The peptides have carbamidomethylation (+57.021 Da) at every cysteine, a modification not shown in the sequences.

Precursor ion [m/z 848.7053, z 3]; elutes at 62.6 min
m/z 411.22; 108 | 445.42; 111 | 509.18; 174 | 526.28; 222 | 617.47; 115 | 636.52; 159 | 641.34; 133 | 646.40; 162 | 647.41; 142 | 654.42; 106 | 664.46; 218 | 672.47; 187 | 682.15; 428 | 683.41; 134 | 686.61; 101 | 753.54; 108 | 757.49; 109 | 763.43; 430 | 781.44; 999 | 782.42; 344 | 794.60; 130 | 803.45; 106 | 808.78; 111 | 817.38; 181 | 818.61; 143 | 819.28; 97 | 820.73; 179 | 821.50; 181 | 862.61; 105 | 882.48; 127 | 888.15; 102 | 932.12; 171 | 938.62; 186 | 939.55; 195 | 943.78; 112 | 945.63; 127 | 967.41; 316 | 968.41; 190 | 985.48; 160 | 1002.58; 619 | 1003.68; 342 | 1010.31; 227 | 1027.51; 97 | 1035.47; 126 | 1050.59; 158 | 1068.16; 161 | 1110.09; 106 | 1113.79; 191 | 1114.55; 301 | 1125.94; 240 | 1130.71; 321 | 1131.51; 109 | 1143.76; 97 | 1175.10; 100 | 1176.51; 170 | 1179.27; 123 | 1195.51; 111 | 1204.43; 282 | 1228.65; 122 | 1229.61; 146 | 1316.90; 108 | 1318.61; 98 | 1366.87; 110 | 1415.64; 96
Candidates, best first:
* HGTDDGVVWM(ox)NWQGSWYSM(ox)KK: almost certain, 99%
Elemental formula: C113H158N30O34S2; Precursor mass error: -2.3 ppm; Matched intensity: 50%; Backbone bonds with an ion: 13 of 20
Peak identities: 411.22 b4; 509.18 y4; 526.28 b5; 654.42 y5-H2O or a7; 672.47 y5; 682.15 b7; 781.44 b8; 782.42 b8 M+1; 803.45 y20+++; 882.48 y13++; 932.12 y14++; 945.63 y7; 967.41 b9; 968.41 b9 M+1; 985.48 y8-NH3; 1002.58 y8; 1003.68 y8 M+1; 1010.31 y16++; 1114.55 b10; 1130.71 y9; 1204.43 y20++; 1228.65 b11

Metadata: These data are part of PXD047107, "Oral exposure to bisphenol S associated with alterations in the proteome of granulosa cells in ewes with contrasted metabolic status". Organism: Ovis aries. Cleaved with trypsin. MS instrument: LTQ Orbitrap Velos. The fragment scans are low resolution (about ±0.5 m/z).